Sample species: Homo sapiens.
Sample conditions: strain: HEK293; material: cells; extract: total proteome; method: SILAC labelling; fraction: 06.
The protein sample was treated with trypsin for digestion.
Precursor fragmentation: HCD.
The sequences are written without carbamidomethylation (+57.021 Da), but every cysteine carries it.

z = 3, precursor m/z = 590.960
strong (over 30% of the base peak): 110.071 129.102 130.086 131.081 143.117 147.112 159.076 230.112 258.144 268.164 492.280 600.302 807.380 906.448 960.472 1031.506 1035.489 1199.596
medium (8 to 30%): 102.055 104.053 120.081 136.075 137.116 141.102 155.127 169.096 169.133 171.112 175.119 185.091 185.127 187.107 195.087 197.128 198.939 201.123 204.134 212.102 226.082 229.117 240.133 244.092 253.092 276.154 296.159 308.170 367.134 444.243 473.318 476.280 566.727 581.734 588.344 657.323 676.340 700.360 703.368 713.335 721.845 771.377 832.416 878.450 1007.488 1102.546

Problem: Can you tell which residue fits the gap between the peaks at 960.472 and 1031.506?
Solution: The gap equals 71.034 and corresponds to alanine (A), which has a residue mass of 71.037.

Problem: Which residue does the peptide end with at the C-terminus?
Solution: K = lysine.

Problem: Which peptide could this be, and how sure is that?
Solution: SAAVENPAAQEDDRLGK (0.90)

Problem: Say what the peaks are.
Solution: Imm-E (102.06), y1-H2O (129.10), y1-NH3 (130.09), a2 (131.08), internal PA-CO (141.10), internal AV-CO (143.12), y1 (147.11), b2 (159.08), internal PA (169.10), internal AV (171.11), y2-NH3 (187.11), internal VE-CO (201.12), y2 (204.13), b3-H2O (212.10), internal EN-H2O (226.08), internal VE (229.12), b3 (230.11), internal PAA (240.13), internal EN (244.09), y4 (473.32), y5 (588.34), y11^2 (600.30), y12^2 (657.32), y6 (703.37), y13-NH3^2 (713.34), y13^2 (721.85), y14^2 (771.38), y7 (832.42), y8 (960.47), y9 (1031.51), y10 (1102.55), y11 (1199.60)

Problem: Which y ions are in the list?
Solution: y1, y2, y4, y5, y6, y7, y8, y9, y10, y11, y12, y13 and y14.

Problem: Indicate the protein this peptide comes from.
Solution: Zinc finger protein 618 (ZNF618, Q5T7W0), residues 855 to 871.

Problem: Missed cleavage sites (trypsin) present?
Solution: 1 found, after R14.